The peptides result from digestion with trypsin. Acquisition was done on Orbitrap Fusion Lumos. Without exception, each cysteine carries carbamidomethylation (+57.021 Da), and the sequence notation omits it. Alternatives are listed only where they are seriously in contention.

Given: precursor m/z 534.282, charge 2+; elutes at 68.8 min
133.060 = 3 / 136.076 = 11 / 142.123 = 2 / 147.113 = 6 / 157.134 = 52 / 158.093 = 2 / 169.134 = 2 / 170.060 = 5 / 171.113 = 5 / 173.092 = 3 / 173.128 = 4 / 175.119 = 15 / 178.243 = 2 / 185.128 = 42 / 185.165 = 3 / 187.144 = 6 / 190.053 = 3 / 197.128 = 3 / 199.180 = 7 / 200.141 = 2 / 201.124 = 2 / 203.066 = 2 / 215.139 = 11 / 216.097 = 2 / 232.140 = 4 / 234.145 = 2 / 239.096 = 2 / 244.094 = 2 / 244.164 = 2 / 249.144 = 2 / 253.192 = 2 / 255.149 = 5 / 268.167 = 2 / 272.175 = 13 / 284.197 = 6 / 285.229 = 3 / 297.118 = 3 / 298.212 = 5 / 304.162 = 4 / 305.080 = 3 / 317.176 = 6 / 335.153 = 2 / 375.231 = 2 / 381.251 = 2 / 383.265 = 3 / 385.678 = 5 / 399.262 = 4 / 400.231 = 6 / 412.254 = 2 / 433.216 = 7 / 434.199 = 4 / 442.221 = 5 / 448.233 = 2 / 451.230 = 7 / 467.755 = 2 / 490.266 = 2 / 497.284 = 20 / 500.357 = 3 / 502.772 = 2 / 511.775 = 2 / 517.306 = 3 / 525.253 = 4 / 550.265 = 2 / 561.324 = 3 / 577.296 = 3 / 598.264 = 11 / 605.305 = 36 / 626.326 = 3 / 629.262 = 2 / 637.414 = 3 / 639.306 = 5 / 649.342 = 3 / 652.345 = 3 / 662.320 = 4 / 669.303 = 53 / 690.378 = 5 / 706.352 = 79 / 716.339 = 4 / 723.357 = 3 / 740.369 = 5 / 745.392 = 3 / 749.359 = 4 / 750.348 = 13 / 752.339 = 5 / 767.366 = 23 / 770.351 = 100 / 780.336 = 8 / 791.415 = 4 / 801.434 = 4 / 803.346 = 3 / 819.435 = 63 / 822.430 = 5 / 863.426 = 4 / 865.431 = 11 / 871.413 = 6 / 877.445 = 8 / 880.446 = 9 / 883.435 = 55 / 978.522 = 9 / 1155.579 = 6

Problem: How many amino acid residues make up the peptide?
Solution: Length: 9 residues.

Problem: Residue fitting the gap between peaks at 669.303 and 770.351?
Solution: Gap 101.048: threonine (T), residue mass 101.048.

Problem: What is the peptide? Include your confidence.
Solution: ALLTAM[+15.9949]FER
How sure: 99%

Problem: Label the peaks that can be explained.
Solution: a(2) (157.134) | y(1)-NH3 (158.093) | int TA (173.092) | y(1) (175.119) | b(2) (185.128) | int LT-CO (187.144) | int LT-H2O (197.128) | int LT (215.139) | b(3) (298.212) | y(2) (304.162) | y(5) 2+ (335.153) | b(4)-H2O (381.251) | y(6) 2+ (385.678) | b(4) (399.262) | y(3)-H2O (433.216) | y(3)-NH3 (434.199) | y(7) 2+ (442.221) | y(3) (451.230) | y(4) (598.264) | y(5)-CH4SO (605.305) | y(5) (669.303) | y(6)-CH4SO (706.352) | y(6)-H2O (752.339) | y(6) (770.351) | y(7)-CH4SO (819.435) | y(7)-H2O (865.431) | y(7) (883.435)

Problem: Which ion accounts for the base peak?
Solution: m/z 770.351 is labelled y(6), which refers to the last 6 residues (TAMFER), charge 1+.

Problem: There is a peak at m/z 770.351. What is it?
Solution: Identity of m/z 770.351: y(6) - the last 6 residues (TAMFER), charge 1+.